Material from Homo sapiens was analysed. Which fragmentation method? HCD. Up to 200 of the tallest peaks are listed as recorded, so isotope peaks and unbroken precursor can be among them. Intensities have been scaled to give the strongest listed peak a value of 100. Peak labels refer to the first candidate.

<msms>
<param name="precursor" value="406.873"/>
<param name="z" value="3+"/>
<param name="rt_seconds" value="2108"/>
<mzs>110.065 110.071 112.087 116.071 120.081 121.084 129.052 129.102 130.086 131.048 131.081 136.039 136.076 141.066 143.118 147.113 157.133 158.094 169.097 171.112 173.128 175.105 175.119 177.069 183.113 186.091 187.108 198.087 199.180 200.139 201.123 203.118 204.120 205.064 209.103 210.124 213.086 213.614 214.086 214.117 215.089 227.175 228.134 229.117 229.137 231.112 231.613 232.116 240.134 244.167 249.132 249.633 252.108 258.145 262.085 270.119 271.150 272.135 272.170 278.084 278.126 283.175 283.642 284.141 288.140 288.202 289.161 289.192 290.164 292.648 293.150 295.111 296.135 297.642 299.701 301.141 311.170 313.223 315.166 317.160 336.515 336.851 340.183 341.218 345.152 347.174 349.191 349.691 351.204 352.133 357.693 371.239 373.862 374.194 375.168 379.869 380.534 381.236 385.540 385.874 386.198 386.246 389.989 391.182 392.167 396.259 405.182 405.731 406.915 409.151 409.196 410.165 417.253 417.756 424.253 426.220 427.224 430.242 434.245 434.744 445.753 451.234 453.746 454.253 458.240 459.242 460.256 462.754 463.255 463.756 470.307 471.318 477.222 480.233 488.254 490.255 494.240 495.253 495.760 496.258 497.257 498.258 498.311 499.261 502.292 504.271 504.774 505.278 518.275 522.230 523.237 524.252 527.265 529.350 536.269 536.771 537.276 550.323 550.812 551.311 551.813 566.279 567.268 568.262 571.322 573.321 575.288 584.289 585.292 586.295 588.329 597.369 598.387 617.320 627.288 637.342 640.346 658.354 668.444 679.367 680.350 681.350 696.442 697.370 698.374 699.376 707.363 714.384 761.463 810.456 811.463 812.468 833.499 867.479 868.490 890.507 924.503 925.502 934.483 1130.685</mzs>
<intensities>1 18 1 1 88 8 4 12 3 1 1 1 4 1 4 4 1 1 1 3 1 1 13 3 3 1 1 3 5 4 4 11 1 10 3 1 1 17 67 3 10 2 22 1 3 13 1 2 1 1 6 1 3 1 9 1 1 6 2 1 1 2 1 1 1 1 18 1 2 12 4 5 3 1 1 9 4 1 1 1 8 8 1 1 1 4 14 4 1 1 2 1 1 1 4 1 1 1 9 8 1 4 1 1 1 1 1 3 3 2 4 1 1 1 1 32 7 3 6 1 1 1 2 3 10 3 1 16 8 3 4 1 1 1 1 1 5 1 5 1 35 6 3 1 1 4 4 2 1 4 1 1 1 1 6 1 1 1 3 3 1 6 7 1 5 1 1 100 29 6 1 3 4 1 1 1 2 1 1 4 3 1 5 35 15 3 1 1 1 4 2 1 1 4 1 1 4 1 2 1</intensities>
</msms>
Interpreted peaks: imm(H) (110.071), imm(R-17) (112.087), imm(F) (120.081), imm(F) 13C (121.084), int. GL-28 (143.118), y1-17 (158.094), int. GL (171.112), int. LS-28 (173.128), y1 (175.119), int. M(+15.99)G-28 (177.069), int. LS-18 (183.113), int. LL-28 (199.180), int. LS (201.123), int. M(+15.99)G (205.064), int. AH (209.103), y3(2+) (213.614), y3(2+) 13C (214.117), int. LL (227.175), int. GGL (228.134), int. GGL 13C (229.137), b2-64 (231.112), b2-64 13C (232.116), y4(2+) (249.132), y4(2+) 13C (249.633), int. HN (252.108), int. M(+15.99)GG (262.085), y2-18 (271.150), y2-17 (272.135), int. SAH-18 (278.126), y5-18(2+) (283.642), y5-18(2+) 13C (284.141), y2 (289.161), y2 13C (290.164), y5(2+) (292.648), y5(2+) 13C (293.150), b2 (295.111), int. SAH (296.135), y6-18(2+) (340.183), int. GGLL (341.218), b4-64 (345.152), y6(2+) (349.191), y6(2+) 13C (349.691), b3 (352.133), int. M(+15.99)GGL (375.168), prec-64(3+) (385.540), prec-64(3+) 13C (385.874), b4 (409.151), y3-17 (409.196), y3 (426.220), y3 13C (427.224), y8(2+) (434.245), y8(2+) 13C (434.744), y9-18(2+) (453.746), b5-64 (458.240), b5-64 13C (459.242), y9(2+) (462.754), y9(2+) 13C (463.255), y9(2+) 13C2 (463.756), y4-17 (480.233), y4 (497.257), y4 13C (498.258), y4 13C2 (499.261), y10-64(2+) (504.271), y10-64(2+) 13C (504.774), y10-64(2+) 13C2 (505.278), y10-18(2+) (527.265), y10(2+) (536.269), y10(2+) 13C (536.771), y10(2+) 13C2 (537.276), y5-18 (566.279), y5-17 (567.268), b6-64 (571.322), y5 (584.289), y5 13C (585.292), y5 13C2 (586.295), b7-64 (658.354), y6-18 (679.367), y6-17 (680.350), y6-17 13C (681.350), y6 (697.370), y6 13C (698.374), y6 13C2 (699.376), y7 (810.456), y7 13C (811.463), y7 13C2 (812.468), y8 (867.479), y9 (924.503), y9 13C (925.502)
ID: FM(+15.99)GGLLSAHNR, confident, 99%
Modifications: oxidation on M2; Chemical formula: C52H83N17O15S; Matched intensity: 71%; Bond coverage: 10 of 10; Species: Homo sapiens; Precursor neutral mass: 1217.597 Da